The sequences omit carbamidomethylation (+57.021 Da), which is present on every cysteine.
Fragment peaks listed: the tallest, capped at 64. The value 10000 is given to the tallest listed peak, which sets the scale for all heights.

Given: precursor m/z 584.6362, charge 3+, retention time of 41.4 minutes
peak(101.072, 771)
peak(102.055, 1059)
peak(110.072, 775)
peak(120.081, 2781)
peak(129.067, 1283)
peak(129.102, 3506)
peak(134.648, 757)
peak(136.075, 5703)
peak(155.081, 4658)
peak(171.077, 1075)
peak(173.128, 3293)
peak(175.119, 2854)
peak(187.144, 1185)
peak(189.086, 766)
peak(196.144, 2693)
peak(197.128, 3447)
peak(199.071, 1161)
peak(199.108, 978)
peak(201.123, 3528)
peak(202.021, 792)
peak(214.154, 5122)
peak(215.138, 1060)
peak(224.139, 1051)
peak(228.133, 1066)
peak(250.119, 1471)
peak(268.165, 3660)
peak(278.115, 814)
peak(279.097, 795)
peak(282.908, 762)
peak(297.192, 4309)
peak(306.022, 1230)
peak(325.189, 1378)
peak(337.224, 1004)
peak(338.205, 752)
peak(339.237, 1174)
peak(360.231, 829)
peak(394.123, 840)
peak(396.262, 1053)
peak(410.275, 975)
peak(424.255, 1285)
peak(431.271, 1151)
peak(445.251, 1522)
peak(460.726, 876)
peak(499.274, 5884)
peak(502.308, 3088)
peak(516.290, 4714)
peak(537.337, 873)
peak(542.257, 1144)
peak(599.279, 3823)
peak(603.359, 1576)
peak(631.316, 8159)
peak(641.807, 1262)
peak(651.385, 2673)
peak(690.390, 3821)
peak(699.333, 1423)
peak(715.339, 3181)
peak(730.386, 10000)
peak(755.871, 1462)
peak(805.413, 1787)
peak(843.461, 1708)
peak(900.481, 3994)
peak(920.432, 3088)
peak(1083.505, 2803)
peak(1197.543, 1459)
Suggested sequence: QILSLNYDDSTAAGRK (near certain)
Formula: C74H122N22O27
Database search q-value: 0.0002
Organism: Homo sapiens
Residues whose order the peaks leave open: Q1-I2, S4-L5, G14-K16
Annotated peaks:
immonium Y 136.075
a2 214.154
y11++ 599.279
y7 690.390
y1-H2O 129.102
y5 502.308
y9 920.432
y10 1083.505
b6-H2O 651.385
y8 805.413
y6 603.359
y14++ 755.871
y11 1197.543
y13++ 699.333
b4-H2O 424.255
y4 431.271
y10++ 542.257
b2-H2O 224.139
b3-H2O 337.224
y9++ 460.726
b5-H2O 537.337
internal YDD 394.123
y3 360.231
a1 101.072
b3-NH3 338.205

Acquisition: The sample comes from Homo sapiens. The sample: run type: fraction series; material: kidney cortex biopsy, pooled; fraction: gel slice 07. Proteins were digested with trypsin. Mass spectrometer: Q Exactive HF.